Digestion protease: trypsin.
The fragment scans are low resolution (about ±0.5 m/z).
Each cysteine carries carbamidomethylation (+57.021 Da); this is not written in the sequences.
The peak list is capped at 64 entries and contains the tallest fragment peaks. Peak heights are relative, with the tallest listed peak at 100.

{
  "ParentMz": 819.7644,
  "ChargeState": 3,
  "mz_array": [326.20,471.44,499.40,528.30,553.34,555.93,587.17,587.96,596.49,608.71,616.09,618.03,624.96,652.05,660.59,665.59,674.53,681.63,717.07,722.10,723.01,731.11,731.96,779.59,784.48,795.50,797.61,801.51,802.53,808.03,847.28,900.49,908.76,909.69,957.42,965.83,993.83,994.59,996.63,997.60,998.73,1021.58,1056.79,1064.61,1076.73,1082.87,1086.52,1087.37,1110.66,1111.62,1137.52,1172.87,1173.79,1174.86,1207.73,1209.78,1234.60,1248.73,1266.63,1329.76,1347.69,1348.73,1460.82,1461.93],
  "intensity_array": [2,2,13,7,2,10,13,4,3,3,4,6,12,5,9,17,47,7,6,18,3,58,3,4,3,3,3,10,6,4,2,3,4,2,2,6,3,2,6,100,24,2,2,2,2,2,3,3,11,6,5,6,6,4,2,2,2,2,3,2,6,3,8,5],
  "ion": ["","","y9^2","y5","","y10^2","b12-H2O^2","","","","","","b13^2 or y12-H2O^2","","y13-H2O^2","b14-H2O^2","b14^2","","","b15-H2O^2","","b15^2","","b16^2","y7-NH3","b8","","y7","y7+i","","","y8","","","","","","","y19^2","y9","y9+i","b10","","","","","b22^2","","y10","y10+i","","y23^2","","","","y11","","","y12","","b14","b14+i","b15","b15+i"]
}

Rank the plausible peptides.
1) IGHTGTLDPEVAGVLPVCIGNATR(+10.01) (confident)

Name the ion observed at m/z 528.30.
m/z 528.30 is due to y5, that is, the last 5 residues (GNATR), charge 1+.

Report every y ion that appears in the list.
y5, y7, y8, y9, y10, y11, y12, y19 and y23.

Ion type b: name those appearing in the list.
b8, b10, b14, b15, b16 and b22.

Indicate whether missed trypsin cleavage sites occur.
None.